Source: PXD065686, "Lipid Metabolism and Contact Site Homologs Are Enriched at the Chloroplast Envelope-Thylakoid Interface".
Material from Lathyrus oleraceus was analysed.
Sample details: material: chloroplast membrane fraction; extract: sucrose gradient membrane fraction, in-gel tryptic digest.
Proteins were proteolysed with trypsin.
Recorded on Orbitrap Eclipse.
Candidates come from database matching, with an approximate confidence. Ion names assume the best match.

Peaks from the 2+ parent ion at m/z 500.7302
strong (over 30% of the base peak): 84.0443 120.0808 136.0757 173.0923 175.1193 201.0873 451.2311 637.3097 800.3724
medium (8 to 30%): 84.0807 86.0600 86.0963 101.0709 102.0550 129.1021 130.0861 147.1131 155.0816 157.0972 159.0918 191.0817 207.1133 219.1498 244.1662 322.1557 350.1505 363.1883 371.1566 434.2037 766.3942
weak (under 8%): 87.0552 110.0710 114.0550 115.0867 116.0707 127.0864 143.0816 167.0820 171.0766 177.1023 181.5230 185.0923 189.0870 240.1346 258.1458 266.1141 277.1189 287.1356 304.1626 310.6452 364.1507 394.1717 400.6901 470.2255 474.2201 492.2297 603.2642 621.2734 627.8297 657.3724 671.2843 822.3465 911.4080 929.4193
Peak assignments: y1 +R 175.1193, y2 +E 304.1626, y3 +F 451.2311, y4 +W 637.3097, y5 +Y 800.3724, y5++ 400.6901, y6 +E 929.4193, b2 +AE 201.0873, b3 +Y 364.1507, y2-NH3 287.1356, y3-NH3 434.2037, y4-NH3++ 310.6452, y6-H2O 911.4080, a2 173.0923, int FE 277.1189, int YW-CO 322.1557, int YW 350.1505, Imm-E-H2O 84.0443, Imm-E 102.0550, Imm-F 120.0808, Imm-Y 136.0757, Imm-W 159.0918
Shortlist:
#1 AEYWFER: near certain
Mods: none | Chemical formula: C48H61N11O13 | Bond coverage: 6 of 6 | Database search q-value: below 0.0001 | Neutral mass: 999.446 Da